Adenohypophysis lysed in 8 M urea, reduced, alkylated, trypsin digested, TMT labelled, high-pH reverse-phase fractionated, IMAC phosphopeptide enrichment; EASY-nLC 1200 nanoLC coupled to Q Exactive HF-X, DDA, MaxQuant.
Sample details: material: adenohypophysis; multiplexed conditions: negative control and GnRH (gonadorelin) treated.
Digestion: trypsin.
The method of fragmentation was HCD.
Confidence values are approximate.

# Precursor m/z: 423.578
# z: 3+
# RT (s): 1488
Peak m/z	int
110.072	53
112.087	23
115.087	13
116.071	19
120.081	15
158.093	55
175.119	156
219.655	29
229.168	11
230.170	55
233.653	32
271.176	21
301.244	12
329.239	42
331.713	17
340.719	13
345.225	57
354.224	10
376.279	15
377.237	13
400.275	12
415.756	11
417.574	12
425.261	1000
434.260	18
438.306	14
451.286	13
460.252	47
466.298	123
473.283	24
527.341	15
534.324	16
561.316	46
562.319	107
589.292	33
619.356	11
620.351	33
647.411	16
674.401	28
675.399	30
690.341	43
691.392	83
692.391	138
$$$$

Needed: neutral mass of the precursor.
(m/z − 1.00728) × 3 = 1267.712 Da.

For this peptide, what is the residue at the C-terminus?
R, that is, arginine.

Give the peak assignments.
immonium H: 110.072
immonium R-NH3: 112.087
y1-NH3+: 158.093
y1+: 175.119
intact tag: 230.170
b2++: 233.653
y2-NH3+: 271.176
a1+: 301.244
b1+: 329.239
b4-H2O++: 331.713
b4++: 340.719
y3+: 345.225
prec-H2O+++: 417.574
a2+: 438.306
y4+: 460.252
b2+: 466.298
y5+: 589.292
y6+: 690.341

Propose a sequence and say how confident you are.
{"(tmt)-VHLTEN(deam)GLR": 0.99}

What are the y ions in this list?
y1, y3, y4, y5 and y6.

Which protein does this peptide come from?
Leucine--tRNA ligase, cytoplasmic (Lars1, Q5PPJ6), residues 1158 to 1166.

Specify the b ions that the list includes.
b1, b2 and b4.

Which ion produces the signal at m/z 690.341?
That's y6+ at m/z 690.341, in other words the last 6 residues (TENGLR), charge 1+.